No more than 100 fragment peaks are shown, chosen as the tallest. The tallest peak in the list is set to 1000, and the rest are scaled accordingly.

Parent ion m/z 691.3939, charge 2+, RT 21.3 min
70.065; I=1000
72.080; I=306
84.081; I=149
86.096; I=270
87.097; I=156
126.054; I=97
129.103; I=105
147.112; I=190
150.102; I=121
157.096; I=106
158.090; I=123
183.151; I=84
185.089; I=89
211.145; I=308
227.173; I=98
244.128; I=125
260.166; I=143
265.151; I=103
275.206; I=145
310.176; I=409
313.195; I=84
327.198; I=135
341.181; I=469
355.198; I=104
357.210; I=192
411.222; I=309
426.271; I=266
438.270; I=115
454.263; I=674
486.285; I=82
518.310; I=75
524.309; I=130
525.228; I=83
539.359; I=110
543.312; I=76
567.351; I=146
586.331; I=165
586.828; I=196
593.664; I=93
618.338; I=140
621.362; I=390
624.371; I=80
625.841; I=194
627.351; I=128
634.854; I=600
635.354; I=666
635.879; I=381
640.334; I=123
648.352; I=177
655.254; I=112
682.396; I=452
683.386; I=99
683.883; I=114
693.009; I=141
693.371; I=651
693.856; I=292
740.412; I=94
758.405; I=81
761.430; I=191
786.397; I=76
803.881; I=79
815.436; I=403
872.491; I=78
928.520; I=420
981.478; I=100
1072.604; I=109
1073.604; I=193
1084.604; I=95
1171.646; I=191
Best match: LPSGVIGHPITYK [almost certain, 99%]
Modified residues: none | Calculated mass: 1380.7765 Da | Error: -2.4 ppm | Intensity explained: 68% | Source protein: Methanol dehydrogenase, large subunit (mxaF, G4SV13) | Residues: 534-546 | Species: Methylotuvimicrobium alcaliphilum | Measured neutral mass: 1380.773 Da
Peak annotations:
| m/z | ion |
|---|---|
| 70.07 | imm. P |
| 454.26 | b5 |
| 635.35 | y12^2+ M+1 |
| 634.85 | y12^2+ |
| 341.18 | internal PSGV |
| 682.40 | p-H2O^2+ |
| 928.52 | y8 |
| 310.18 | y2 |
| 815.44 | y7 |
| 621.36 | y5 |
| 411.22 | y3 |
| 211.15 | b2 |
| 72.08 | imm. V |
| 86.10 | imm. L/I |
| 426.27 | a5 |
| 586.83 | y11^2+ M+1 |
| 625.84 | y12-H2O^2+ |
| 357.21 | internal SGVI |
| 761.43 | b8 |
| 1171.65 | y11 |
| 147.11 | y1 |
| 586.33 | y11^2+ |
| 84.08 | imm. K-NH3 |
| 567.35 | b6 |
| 618.34 | b12^2+ |
| 524.31 | y4 |
| 244.13 | internal SGV |
| 1072.60 | b11 |
| 157.10 | internal GV |
| 129.10 | y1-H2O |
| 355.20 | b4 |
| 1084.60 | y10 |
| 740.41 | y6-H2O |
| 183.15 | a2 |
| 486.29 | b10^2+ |
| 758.41 | y6 |
| 624.37 | b7 |

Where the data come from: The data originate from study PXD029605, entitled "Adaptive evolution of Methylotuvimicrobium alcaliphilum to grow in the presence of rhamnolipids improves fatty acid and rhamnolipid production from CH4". Sample species: Methylotuvimicrobium alcaliphilum 20Z. The study asks how a Methylotuvimicrobium alcaliphilum strain adapted by laboratory evolution to tolerate rhamnolipids differs from its parent when grown on methane without rhamnolipids. The wild-type and adapted (DASS) strains were grown in triplicate in Pi medium under methane–air, and cells were harvested at 24 and 48 h for whole-proteome analysis. Proteomic results were combined with metabolite and fatty acid measurements. Recorded for this sample: material: cells; medium: Pi medium with methane. The sample was digested using trypsin. Mass spectrometer used: 6550 iFunnel Q-TOF LC/MS.